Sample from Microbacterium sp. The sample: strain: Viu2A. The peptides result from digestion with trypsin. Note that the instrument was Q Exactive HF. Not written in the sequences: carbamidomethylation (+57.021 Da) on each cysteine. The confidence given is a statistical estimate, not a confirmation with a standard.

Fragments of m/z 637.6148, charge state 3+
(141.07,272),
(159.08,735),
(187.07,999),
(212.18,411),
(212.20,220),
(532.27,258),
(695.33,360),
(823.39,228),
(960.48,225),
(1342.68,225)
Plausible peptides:
#1 GEEVDVNDTEQYDNGVK | very likely
Modified residues: none; Elemental formula: C78H119N21O35; Calculated monoisotopic mass: 1909.8177 Da; Mass error: +2.5 ppm; Backbone bonds with an ion: 4 of 16; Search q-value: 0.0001; Source protein: Sugar ABC transporter substrate-binding protein (xylF, A0A4Y4BA09); Protein positions: 320-336; Measured neutral mass: 1909.823 Da; Order not fixed by the main ion series: G1-E2, E3-E10, D13-K17
Peak annotations:
ion	m/z
a2	159.08
b2	187.07
y5	532.27
y6	695.33
y7	823.39